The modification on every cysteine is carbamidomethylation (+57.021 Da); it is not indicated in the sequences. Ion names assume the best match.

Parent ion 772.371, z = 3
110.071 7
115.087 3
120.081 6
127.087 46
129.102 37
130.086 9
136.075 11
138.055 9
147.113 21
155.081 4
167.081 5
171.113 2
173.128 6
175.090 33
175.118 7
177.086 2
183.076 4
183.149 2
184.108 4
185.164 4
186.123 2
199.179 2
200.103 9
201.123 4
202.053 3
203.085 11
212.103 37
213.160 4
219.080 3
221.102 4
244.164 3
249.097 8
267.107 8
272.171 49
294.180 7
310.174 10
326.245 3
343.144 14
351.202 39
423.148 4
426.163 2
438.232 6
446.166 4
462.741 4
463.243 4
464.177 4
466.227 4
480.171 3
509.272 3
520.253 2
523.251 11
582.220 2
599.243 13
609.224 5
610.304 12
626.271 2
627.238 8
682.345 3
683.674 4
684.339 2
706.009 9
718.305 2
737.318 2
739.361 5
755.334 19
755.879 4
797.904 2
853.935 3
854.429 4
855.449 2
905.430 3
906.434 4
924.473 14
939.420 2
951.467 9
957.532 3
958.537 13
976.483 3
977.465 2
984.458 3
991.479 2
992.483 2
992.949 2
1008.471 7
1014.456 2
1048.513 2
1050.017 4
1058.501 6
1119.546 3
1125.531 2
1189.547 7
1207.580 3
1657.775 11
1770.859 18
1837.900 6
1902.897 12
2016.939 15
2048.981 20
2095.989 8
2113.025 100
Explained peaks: 2113.025 -> y19 | 129.102 -> y1-H2O | 175.090 -> a2 | 147.113 -> y1 | 1770.859 -> y16 | 924.473 -> y9 | 343.144 -> MPN internal | 136.075 -> Imm-Y | 1657.775 -> y15 | 203.085 -> b2 | 310.174 -> y2 | 130.086 -> y1-NH3 | 200.103 -> AGA internal | 951.467 -> y17++ | 2095.989 -> y19-NH3 | 1008.471 -> y18++ | 438.232 -> y4 | 120.081 -> Imm-F | 739.361 -> y7 | 755.879 -> y14++ | 463.243 -> y9++ iso1 | 462.741 -> y9++ | 976.483 -> y18-CH4SO++ | 682.345 -> y13++ | 509.272 -> y5 | 1207.580 -> y12 | 520.253 -> y10++ | 1048.513 -> y19-NH3++ | 939.420 -> b17++
Possible identities:
1. AMPNMLM[Oxidation]FRPADGKETAGAYK 85%
2. AMPNM[Oxidation]LMFRPADGKETAGAYK 15%
Positional isomers that this scan does not fully resolve.
Modifications: oxidation on M7
Cleavages seen: 15 of 20
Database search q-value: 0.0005
Protein match: transketolase (LOC100837200, I1H1V5)
Location: 563-583

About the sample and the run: The sample is from Brachypodium distachyon. Sample conditions: material: leaf; health: healthy; extract: co-immunoprecipitation eluate, in-gel trypsin digest. Protein digestion was performed with trypsin. The mass spectrometer used for acquisition was Q Exactive HF. Multiply charged fragments may be listed at their singly charged m/z, since the data were charge-deconvoluted.